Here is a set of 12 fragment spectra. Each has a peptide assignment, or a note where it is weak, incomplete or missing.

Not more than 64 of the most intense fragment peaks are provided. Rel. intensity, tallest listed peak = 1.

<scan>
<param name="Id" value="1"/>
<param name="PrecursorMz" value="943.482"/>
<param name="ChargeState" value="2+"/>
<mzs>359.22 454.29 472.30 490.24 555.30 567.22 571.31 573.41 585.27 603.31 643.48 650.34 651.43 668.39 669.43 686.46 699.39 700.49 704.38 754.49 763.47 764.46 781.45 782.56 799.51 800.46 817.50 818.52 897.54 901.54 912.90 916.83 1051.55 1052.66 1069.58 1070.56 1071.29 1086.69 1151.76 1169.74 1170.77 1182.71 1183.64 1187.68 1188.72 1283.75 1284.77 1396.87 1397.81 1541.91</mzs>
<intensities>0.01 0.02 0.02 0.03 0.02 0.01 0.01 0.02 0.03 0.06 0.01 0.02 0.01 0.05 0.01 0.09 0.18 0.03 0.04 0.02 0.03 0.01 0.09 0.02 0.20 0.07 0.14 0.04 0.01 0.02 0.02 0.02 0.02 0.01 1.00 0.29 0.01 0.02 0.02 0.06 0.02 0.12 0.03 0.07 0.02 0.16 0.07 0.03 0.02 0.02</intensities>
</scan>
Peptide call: SSSDLITLPATTPPC[Carbamidomethyl]PTK
Reliability: 0.99
Alternatives: none
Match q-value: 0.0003
Protein: SH3 and PX domain-containing protein 2A (SH3PXD2A, Q5TCZ1)
Neutral mass: 1884.949 Da
Interpreted peaks: y6 at 699.39, y8 at 901.54, y10 at 1069.58, y11 at 1182.71, y12 at 1283.75, y13 at 1396.87, b5 at 490.24, b6 at 603.31, b7 at 704.38, b8 at 817.50, b12 at 1187.68, b13 at 1284.77, y10-H2O at 1051.55, b4-H2O at 359.22, b5-H2O at 472.30, b7-H2O at 686.46, b8-H2O at 799.51, b12-H2O at 1169.74, y6 M+1 at 700.49, b8 M+1 at 818.52, y10 M+1 at 1070.56, b12-H2O M+1 at 1170.77, y11 M+1 at 1183.64, b12 M+1 at 1188.72, y13 M+1 at 1397.81

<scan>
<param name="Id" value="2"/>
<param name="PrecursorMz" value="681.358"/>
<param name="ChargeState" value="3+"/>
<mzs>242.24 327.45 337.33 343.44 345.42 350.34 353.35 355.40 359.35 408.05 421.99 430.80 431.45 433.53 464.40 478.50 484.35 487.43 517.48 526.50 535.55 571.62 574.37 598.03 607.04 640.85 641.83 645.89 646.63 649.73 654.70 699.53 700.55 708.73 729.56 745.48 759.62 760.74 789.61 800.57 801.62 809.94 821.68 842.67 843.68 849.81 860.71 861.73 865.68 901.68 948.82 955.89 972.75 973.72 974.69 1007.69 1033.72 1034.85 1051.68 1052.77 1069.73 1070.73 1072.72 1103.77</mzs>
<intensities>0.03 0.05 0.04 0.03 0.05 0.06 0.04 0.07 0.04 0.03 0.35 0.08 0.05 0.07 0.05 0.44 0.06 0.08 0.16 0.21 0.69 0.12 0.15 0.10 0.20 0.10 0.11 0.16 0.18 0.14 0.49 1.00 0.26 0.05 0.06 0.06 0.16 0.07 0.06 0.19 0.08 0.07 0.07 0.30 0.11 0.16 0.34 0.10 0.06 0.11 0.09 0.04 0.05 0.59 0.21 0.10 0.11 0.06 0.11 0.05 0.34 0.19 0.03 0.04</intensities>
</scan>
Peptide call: RSSSDLITLPATTPPC[Carbamidomethyl]PTK
Reliability: 0.99
Alternatives: none
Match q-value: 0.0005
Protein: SH3 and PX domain-containing protein 2A (SH3PXD2A, Q5TCZ1)
Neutral mass: 2041.052 Da
Interpreted peaks: y3 at 345.42, y6 at 699.53, y6++ at 350.34, y7 at 800.57, y8 at 901.68, y9 at 972.75, y10 at 1069.73, y10++ at 535.55, b6 at 646.63, b7 at 759.62, b8 at 860.71, b9 at 973.72, b11++ at 571.62, b16++ at 849.81, b18++ at 948.82, y3-H2O at 327.45, y10-H2O at 1051.68, y10-H2O++ at 526.50, b8-H2O at 842.67, y6 M+1 at 700.55, b7 M+1 at 760.74, y7 M+1 at 801.62, b8-H2O M+1 at 843.68, b8 M+1 at 861.73, b9 M+1 at 974.69

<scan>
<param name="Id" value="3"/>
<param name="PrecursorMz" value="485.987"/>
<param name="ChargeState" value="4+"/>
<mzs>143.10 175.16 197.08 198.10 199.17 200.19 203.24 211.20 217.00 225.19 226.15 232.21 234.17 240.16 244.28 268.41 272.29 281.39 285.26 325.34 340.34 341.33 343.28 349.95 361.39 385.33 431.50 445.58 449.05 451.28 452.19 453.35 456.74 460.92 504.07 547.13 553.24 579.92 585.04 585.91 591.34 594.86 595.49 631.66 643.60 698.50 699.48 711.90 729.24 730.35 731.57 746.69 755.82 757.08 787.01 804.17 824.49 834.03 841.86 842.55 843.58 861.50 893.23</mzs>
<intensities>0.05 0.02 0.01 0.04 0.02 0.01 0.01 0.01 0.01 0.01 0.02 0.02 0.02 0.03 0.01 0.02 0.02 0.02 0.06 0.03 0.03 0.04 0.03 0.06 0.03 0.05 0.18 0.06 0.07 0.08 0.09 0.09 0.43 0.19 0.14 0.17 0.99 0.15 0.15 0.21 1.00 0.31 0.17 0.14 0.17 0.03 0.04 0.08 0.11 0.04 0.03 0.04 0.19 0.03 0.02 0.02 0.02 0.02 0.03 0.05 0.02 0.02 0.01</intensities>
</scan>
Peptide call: RNC[Carbamidomethyl]LPGASGSGPELDSAPR
Reliability: 0.70
Alternatives: none
Neutral mass: 1939.919 Da
Interpreted peaks: y2 at 272.29, y3 at 343.28, y16++ at 755.82, b6 at 698.50, b9++ at 456.74

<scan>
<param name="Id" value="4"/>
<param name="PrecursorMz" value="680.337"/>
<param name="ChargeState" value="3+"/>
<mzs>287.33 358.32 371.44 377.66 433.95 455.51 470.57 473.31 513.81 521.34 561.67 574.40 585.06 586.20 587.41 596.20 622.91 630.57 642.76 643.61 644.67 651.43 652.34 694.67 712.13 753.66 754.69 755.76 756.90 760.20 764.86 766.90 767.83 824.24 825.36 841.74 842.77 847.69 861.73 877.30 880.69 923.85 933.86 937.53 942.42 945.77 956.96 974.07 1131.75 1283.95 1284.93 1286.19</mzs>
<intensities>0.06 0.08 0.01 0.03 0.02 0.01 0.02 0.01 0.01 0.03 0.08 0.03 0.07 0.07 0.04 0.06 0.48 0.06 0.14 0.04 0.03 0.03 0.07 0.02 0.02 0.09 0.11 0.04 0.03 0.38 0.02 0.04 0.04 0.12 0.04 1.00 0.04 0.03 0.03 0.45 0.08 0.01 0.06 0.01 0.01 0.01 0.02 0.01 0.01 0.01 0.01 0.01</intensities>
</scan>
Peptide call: [Acetyl]-MLAYC[Carbamidomethyl]VQDATVVDVEKR
Reliability: 0.90
Alternatives: none
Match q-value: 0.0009
Protein: SH3 and PX domain-containing protein 2A (SH3PXD2A, Q5TCZ1)
Neutral mass: 2037.989 Da
Interpreted peaks: y11++ at 630.57, y13++ at 760.20, y14++ at 841.74, y15++ at 877.30, y15+++ at 585.06, y16+++ at 622.91, b2 at 287.33, b3 at 358.32, b4 at 521.34, b13++ at 754.69

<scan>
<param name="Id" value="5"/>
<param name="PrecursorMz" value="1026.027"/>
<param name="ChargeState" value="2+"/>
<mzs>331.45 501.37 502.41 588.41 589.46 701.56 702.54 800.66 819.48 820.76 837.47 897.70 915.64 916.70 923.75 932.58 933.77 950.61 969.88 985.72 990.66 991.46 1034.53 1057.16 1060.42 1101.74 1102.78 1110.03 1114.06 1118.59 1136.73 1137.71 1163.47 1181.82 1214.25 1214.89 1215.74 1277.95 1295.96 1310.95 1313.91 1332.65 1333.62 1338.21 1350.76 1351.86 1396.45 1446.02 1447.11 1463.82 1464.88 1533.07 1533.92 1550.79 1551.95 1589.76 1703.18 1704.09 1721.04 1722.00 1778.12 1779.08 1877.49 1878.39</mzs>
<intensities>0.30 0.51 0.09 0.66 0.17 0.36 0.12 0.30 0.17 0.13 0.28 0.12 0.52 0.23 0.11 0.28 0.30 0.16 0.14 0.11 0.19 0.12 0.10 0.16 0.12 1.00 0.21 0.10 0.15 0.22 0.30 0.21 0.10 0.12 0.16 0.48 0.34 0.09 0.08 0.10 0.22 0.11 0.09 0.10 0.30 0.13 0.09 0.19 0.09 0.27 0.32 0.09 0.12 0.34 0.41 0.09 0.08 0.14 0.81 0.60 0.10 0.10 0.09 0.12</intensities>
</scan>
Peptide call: GTYASEEVIWDVLSGIGVR
Reliability: 0.99
Alternatives: none
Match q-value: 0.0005
Protein: Melanoma-associated antigen C1 (MAGEC1, O60732)
Neutral mass: 2050.039 Da
Interpreted peaks: y3 at 331.45, y5 at 501.37, y6 at 588.41, y7 at 701.56, y8 at 800.66, y9 at 915.64, y10 at 1101.74, y11 at 1214.89, y12 at 1313.91, b8 at 837.47, b9 at 950.61, b10 at 1136.73, b12 at 1350.76, b13 at 1463.82, b14 at 1550.79, b16 at 1721.04, b17 at 1778.12, y9-H2O at 897.70, y12-H2O at 1295.96, b8-H2O at 819.48, b9-H2O at 932.58, b10-H2O at 1118.59, b12-H2O at 1332.65, y5 M+1 at 502.41, y6 M+1 at 589.46, y7 M+1 at 702.54, y9 M+1 at 916.70, y10 M+1 at 1102.78, b10 M+1 at 1137.71, y11 M+1 at 1215.74, b12-H2O M+1 at 1333.62, b12 M+1 at 1351.86, b16 M+1 at 1722.00, b17 M+1 at 1779.08

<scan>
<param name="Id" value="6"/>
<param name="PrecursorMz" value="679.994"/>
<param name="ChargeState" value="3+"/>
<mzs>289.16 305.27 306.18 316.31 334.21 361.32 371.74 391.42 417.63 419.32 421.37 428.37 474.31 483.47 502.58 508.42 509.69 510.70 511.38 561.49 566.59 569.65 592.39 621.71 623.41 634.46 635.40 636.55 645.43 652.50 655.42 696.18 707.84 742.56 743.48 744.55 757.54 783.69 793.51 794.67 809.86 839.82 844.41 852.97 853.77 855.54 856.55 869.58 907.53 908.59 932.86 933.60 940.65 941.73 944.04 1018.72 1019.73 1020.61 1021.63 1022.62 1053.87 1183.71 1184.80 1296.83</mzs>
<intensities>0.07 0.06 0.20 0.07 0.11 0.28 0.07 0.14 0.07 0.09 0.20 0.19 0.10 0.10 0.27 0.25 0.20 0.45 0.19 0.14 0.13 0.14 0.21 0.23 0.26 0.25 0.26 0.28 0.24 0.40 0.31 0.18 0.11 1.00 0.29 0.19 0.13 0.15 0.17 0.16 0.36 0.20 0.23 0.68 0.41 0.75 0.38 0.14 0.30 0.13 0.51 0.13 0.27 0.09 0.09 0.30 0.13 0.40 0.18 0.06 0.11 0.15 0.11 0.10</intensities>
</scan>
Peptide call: WFSPFGANLYLSM[Oxidation]FWR
Reliability: 0.99
Alternatives: none
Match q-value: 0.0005
Protein: Bifunctional ligase/repressor BirA (birA, P06709)
Neutral mass: 2036.960 Da
Interpreted peaks: y2 at 361.32, y3 at 508.42, y4 at 655.42, y5 at 742.56, y5++ at 371.74, y6 at 855.54, y6++ at 428.37, y7 at 1018.72, y8++ at 566.59, y9++ at 623.41, y13++ at 809.86, y14++ at 852.97, b2 at 334.21, b3 at 421.37, b7 at 793.51, b8 at 907.53, b9 at 1020.61, b9++ at 510.70, b10 at 1183.71, b10++ at 592.39, b11 at 1296.83, b14++ at 839.82, b15++ at 932.86, b2-H2O at 316.31, a2 at 306.18, y5 M+1 at 743.48, y6 M+1 at 856.55, b8 M+1 at 908.59, y7 M+1 at 1019.73, b9 M+1 at 1021.63, b10 M+1 at 1184.80

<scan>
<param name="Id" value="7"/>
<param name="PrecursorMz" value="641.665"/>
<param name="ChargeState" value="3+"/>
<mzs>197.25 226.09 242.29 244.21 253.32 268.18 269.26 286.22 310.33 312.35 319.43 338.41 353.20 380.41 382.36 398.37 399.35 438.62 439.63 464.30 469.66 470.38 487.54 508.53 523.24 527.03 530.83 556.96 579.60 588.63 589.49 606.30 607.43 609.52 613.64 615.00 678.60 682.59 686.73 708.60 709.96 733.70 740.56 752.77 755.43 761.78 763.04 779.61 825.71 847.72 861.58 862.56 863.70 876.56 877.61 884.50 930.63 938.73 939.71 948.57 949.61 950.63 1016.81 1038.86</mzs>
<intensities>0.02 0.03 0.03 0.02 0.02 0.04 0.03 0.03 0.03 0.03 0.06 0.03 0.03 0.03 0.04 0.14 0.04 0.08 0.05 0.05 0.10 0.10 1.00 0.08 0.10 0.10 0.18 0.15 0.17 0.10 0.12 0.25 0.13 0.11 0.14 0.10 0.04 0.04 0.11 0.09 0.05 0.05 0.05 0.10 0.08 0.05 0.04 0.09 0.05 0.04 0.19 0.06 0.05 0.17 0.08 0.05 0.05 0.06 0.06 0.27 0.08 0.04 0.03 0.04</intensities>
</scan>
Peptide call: not identified
Neutral mass: 1921.973 Da

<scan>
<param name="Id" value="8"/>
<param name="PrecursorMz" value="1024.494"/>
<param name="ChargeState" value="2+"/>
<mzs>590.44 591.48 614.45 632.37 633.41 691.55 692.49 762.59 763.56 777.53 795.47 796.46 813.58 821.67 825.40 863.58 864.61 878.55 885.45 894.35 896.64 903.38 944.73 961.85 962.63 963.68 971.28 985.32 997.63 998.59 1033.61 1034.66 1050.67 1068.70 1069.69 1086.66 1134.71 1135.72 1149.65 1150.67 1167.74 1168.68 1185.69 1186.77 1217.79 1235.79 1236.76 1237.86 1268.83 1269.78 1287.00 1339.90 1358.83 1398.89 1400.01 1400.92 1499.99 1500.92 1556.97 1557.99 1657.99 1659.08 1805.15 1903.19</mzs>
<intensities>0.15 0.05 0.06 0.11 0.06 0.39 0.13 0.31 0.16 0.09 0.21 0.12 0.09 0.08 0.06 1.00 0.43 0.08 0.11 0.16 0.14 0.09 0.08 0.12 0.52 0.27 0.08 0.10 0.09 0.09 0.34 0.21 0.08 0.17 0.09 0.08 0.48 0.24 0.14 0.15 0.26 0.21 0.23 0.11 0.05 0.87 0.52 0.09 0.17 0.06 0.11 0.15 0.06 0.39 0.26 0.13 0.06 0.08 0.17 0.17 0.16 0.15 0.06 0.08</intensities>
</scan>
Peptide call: unassigned
Neutral mass: 2046.973 Da

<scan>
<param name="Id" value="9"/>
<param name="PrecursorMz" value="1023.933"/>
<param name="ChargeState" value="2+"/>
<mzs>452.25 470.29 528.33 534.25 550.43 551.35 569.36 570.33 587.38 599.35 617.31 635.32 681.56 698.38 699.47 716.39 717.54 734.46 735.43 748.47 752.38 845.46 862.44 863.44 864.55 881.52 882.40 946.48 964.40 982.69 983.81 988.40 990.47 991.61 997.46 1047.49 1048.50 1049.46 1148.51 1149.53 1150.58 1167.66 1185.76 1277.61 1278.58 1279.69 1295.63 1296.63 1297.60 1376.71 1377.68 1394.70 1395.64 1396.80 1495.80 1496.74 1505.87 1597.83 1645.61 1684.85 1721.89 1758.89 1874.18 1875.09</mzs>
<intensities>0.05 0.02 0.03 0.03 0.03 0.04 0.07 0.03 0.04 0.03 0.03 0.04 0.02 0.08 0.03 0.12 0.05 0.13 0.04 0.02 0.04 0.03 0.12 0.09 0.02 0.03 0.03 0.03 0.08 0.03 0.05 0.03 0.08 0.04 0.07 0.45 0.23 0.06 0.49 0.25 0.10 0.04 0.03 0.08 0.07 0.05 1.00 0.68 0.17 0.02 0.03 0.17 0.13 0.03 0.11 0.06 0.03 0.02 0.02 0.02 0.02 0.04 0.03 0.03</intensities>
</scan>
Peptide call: YSGESPMDDKSMAGLEDSK
Reliability: 0.60
Alternatives: none
Neutral mass: 2045.851 Da
Interpreted peaks: y12 at 1295.63, b7 at 752.38, y10-H2O at 1047.49, y12-H2O at 1277.61, b7-H2O at 734.46, b9-H2O at 964.40, b7-H2O M+1 at 735.43, y10-H2O M+1 at 1048.50, y12 M+1 at 1296.63

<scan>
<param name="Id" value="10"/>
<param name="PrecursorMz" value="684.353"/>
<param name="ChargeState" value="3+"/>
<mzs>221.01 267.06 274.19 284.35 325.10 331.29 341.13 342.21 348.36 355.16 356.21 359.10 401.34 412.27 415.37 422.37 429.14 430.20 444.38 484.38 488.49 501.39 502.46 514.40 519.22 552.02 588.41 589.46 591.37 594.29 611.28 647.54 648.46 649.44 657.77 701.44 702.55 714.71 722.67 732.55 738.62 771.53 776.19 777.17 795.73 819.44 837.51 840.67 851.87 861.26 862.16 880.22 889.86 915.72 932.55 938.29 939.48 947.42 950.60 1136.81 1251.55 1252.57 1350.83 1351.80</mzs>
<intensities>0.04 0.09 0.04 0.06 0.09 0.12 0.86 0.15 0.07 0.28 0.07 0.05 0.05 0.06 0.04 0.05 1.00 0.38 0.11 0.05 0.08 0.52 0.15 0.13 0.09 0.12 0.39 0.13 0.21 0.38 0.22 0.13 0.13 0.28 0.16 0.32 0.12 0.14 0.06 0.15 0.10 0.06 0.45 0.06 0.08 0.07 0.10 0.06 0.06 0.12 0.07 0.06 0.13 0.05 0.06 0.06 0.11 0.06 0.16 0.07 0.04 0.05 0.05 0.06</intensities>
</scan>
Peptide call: GTYASEEVIWDVLSGIGVR
Reliability: 0.99
Alternatives: none
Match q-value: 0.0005
Protein: Melanoma-associated antigen C1 (MAGEC1, O60732)
Neutral mass: 2050.037 Da
Interpreted peaks: y2 at 274.19, y3 at 331.29, y4 at 444.38, y5 at 501.39, y6 at 588.41, y7 at 701.44, y9 at 915.72, y12++ at 657.77, b8 at 837.51, b9 at 950.60, b11 at 1251.55, b13++ at 732.55, b14++ at 776.19, b16++ at 861.26, b17++ at 889.86, y5-NH3 at 484.38, b6-H2O at 591.37, b8-H2O at 819.44, b9-H2O at 932.55, b15-H2O++ at 795.73, y5 M+1 at 502.46, y6 M+1 at 589.46, y7 M+1 at 702.55

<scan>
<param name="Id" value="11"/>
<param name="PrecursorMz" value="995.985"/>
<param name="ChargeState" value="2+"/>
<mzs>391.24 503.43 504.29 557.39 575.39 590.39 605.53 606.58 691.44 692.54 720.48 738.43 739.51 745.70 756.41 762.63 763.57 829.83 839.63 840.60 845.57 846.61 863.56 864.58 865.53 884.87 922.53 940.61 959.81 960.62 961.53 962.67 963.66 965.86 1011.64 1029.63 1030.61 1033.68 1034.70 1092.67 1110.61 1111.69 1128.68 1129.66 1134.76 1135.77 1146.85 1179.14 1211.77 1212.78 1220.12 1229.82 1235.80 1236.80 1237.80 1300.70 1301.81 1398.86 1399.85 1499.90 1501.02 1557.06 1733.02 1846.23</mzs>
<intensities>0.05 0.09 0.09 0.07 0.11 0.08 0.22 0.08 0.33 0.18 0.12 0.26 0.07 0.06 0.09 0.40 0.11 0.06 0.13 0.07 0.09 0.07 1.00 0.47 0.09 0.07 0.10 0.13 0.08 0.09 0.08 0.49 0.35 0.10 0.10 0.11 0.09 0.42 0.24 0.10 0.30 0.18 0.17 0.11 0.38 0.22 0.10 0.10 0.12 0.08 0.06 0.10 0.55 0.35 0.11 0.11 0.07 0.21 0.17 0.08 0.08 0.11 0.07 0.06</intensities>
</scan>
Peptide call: not identified
Neutral mass: 1989.955 Da

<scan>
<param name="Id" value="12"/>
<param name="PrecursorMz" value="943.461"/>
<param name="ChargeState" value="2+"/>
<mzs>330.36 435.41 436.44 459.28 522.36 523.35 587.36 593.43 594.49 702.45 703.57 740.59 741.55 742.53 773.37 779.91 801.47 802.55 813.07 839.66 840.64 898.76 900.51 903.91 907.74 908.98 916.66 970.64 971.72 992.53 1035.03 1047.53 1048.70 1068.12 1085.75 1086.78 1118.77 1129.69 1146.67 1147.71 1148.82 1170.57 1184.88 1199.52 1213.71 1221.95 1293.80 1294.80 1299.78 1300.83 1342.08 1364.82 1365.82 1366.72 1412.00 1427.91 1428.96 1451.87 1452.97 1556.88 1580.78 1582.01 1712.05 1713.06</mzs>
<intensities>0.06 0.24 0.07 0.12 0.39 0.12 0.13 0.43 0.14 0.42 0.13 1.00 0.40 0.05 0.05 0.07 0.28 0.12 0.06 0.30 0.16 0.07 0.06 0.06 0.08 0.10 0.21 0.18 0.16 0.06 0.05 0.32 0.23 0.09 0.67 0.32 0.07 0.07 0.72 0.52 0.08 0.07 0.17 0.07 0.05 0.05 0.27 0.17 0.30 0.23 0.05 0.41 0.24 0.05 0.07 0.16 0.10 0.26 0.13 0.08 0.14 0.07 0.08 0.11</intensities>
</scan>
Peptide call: no reliable match
Neutral mass: 1884.907 Da

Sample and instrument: The sample analysed here came from Homo sapiens. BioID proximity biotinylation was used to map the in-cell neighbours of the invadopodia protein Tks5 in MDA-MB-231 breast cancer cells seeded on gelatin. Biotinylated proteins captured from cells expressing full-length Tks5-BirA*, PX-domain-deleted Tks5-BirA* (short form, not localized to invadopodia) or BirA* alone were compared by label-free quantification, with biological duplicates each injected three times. The digestion used trypsin. Spectra from LTQ Orbitrap Velos. MS2 resolution: low (0.5 m/z tolerance).